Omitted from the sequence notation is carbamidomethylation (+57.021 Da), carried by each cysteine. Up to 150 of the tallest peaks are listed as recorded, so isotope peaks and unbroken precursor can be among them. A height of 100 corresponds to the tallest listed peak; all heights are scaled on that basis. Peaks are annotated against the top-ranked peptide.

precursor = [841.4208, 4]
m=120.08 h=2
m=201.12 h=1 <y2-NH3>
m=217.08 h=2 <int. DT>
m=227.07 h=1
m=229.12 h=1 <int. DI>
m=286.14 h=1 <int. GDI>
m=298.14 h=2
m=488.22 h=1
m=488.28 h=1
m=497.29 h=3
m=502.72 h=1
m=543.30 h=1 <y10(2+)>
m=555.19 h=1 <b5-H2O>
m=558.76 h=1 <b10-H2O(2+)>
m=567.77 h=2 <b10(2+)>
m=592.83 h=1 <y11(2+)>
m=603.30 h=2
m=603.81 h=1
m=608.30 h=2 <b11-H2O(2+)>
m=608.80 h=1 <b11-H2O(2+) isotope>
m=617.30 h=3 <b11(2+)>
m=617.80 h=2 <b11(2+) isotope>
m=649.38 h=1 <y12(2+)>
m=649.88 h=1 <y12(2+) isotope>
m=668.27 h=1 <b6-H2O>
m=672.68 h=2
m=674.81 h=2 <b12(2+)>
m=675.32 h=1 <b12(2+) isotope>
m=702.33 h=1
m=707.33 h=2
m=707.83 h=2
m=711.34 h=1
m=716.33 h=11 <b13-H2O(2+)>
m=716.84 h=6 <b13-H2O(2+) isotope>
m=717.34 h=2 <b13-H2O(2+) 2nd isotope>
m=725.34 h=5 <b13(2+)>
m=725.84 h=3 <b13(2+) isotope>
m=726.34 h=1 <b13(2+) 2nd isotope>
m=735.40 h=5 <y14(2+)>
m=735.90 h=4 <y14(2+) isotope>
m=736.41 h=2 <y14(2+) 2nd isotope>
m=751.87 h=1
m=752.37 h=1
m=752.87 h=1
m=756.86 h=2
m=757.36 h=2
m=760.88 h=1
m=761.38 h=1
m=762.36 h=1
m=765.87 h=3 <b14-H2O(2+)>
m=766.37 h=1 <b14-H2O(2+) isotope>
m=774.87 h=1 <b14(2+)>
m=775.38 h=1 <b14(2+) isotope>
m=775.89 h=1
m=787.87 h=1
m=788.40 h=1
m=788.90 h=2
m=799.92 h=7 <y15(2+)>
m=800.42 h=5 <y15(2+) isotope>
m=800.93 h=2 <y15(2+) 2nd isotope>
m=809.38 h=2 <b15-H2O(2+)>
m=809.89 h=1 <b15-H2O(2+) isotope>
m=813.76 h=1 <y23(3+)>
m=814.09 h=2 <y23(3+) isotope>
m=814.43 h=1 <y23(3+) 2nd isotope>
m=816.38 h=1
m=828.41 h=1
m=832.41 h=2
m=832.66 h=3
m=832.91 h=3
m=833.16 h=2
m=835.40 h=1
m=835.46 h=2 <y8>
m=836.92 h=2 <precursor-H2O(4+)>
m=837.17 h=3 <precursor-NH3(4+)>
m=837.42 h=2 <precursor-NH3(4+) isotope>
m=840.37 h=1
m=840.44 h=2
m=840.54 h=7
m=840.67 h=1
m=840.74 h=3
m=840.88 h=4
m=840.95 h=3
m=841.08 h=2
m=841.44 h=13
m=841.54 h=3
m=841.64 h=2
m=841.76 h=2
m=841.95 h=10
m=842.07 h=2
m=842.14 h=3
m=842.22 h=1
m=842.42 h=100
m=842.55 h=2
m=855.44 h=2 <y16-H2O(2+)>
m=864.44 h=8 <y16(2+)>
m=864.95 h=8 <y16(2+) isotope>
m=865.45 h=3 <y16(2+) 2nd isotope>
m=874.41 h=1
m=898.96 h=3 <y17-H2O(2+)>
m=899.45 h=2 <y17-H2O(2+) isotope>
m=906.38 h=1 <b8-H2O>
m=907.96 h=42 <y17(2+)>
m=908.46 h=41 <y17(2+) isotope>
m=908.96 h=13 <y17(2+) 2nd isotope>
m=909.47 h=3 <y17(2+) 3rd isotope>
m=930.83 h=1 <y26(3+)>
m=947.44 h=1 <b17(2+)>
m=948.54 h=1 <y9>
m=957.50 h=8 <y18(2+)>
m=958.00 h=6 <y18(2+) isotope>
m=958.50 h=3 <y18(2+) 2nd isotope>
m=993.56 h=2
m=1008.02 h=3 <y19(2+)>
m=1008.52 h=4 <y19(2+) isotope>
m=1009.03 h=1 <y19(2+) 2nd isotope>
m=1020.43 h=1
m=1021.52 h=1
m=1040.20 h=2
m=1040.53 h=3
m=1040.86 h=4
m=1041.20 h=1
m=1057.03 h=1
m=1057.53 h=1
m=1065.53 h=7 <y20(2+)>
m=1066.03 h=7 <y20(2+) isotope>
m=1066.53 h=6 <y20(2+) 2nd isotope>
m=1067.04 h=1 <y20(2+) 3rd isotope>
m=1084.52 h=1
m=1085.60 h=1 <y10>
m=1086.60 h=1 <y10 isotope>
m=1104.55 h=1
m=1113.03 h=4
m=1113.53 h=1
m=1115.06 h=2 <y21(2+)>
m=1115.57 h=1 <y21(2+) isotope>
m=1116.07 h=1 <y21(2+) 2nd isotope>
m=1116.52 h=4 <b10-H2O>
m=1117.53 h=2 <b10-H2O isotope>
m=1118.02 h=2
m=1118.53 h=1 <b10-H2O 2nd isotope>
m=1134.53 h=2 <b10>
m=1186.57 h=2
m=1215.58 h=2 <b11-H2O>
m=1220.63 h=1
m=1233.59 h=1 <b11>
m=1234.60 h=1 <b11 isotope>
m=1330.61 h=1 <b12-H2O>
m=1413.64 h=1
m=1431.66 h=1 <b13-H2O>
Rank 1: [Carbamyl]-EDGPMIHTPLVDTVSEEGDIVHLTTSITNAK (prob. 99%)
Mods: carbamylation on the N-terminus
Chemical formula: C143H232N38O53S
Theoretical neutral mass: 3361.6348 Da
Precursor error: +5.7 ppm
Matched intensity: 55%
Backbone bonds with an ion: 15 of 30
Organism: Homo sapiens

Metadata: Sample source (organism): Homo sapiens. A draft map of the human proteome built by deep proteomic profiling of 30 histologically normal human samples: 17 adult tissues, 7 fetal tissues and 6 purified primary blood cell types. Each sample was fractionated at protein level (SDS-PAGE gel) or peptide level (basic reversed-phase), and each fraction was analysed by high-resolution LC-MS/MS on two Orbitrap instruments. Conditions of this sample: clinical group: histologically normal; time: adult; material: heart; extract: SDS-PAGE gel protein fractionation; method: gel fractionation, LTQ Orbitrap Velos; fraction: 01. Cleaved with trypsin. Spectra were acquired by HCD fragmentation.